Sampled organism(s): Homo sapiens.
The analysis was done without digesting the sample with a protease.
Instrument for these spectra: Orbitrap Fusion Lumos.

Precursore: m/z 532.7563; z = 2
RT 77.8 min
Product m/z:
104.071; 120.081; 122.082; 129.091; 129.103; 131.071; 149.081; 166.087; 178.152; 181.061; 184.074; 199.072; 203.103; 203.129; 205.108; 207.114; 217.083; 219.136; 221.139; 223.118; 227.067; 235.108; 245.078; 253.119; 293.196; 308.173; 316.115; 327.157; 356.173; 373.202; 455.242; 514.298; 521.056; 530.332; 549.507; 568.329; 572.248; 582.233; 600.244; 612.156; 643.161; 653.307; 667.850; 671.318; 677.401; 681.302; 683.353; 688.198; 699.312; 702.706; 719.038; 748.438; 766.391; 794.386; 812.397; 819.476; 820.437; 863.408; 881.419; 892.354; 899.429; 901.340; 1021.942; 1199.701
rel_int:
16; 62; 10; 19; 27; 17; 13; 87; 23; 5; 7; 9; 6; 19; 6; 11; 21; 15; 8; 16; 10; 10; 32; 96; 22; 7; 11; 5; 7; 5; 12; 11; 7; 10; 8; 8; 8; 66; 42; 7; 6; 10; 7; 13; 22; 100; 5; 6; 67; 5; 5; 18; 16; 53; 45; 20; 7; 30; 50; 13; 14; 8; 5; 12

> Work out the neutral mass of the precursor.
It is 1063.498 Da, since (m/z − 1.00728) × 2 gives that value.

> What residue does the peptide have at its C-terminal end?
It is phenylalanine (F).

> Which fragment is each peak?
166.087 is y1 +F; 253.119 is y2 +S; 820.437 is y7; 245.078 is b2 +ED; 600.244 is b5 +FAH; 699.312 is b6 +V; 812.397 is b7 +I; 899.429 is b8 +S; 235.108 is y2-H2O; 227.067 is b2-H2O; 582.233 is b5-H2O; 681.302 is b6-H2O; 794.386 is b7-H2O; 881.419 is b8-H2O; 217.083 is a2; 572.248 is a5; 671.318 is a6; 308.173 is internal AHV; 356.173 is internal FAH; 455.242 is internal FAHV; 120.081 is Imm-F

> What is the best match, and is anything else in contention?
EDFAHVISF, secure, 99%
Likely also present: DEAAFLERL [z=2] - 316.115 is b3; 530.332 is y4; 677.401 is y5; 748.438 is y6; 819.476 is y7